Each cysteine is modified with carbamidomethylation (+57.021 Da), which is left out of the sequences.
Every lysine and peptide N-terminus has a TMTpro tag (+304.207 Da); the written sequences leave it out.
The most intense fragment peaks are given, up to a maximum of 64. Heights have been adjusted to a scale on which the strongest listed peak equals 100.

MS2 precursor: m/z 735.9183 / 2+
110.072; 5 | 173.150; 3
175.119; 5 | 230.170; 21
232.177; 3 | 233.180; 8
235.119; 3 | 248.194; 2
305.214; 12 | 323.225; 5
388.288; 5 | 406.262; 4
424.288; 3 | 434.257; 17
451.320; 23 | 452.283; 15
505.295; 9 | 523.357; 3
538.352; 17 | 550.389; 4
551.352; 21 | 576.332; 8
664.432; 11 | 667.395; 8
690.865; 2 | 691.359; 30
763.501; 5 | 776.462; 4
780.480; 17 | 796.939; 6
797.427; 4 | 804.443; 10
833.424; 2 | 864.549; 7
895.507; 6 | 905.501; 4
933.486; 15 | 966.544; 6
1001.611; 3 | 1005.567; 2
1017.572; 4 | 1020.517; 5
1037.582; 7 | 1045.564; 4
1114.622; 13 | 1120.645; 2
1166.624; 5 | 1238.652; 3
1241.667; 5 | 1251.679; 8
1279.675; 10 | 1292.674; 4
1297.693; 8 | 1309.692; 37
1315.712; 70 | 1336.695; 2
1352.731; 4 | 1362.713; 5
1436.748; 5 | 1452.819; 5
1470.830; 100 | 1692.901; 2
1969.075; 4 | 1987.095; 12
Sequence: EAADLESK
Estimated confidence: 99%
Chemical formula: C51[13C]14H109N11[15N]4O22
Theoretical neutral mass: 1469.8223 Da
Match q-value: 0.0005
Order not fixed by the main ion series: none
What each peak is: 1470.830: parent; 691.359: b4; 451.320: y1; 538.352: y2; 434.257: b1; 780.480: y4; 933.486: b6; 305.214: whole tag; 804.443: b5; 505.295: b2; 667.395: y3; 576.332: b3; 1037.582: y7; 895.507: y5; 966.544: y6; 1020.517: b7; 406.262: a1; 905.501: a6

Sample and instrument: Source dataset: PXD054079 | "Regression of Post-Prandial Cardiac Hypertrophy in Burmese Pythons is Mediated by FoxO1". Sampled organism(s): Python bivittatus. Recorded for this sample: material: heart ventricle tissue; mixed: pooled feeding timepoints (TMT multiplex). Proteolytic enzyme: trypsin. Measured on Q Exactive HF-X. Multiply charged fragments may be listed at their singly charged m/z, since the data were charge-deconvoluted.